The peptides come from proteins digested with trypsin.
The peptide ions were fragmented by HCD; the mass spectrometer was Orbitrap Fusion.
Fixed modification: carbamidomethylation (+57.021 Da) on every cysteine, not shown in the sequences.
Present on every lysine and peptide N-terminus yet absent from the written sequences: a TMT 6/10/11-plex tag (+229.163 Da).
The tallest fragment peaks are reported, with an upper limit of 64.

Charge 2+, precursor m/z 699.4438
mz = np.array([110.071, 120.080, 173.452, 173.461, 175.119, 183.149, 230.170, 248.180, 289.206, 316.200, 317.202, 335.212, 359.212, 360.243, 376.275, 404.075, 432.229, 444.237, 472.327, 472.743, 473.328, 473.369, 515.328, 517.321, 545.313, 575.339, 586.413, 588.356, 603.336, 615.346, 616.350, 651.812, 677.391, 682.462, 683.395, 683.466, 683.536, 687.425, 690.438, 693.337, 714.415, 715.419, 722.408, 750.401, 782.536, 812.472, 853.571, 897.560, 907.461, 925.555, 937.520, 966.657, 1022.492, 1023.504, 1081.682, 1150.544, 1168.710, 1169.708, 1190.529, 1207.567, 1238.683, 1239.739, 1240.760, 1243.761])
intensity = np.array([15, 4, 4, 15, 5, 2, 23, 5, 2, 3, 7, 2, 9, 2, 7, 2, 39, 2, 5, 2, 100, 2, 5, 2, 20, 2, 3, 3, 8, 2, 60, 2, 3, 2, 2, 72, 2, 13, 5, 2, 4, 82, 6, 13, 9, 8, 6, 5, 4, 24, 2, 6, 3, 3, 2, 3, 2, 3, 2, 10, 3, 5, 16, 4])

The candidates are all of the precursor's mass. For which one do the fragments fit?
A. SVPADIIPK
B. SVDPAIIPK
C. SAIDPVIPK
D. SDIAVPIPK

D, namely SDIAVPIPK.

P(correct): 99%
Explained peaks: 230.170 -> whole tag, 289.206 -> a1, 317.202 -> b1, 376.275 -> y1, 432.229 -> b2, 473.328 -> y2, 517.321 -> a3, 545.313 -> b3, 586.413 -> y3, 588.356 -> a4, 616.350 -> b4, 683.466 -> y4, 687.425 -> a5, 690.438 -> parent-H2O^2, 715.419 -> b5, 782.536 -> y5, 812.472 -> b6, 853.571 -> y6, 897.560 -> a7, 925.555 -> b7, 966.657 -> y7, 1081.682 -> y8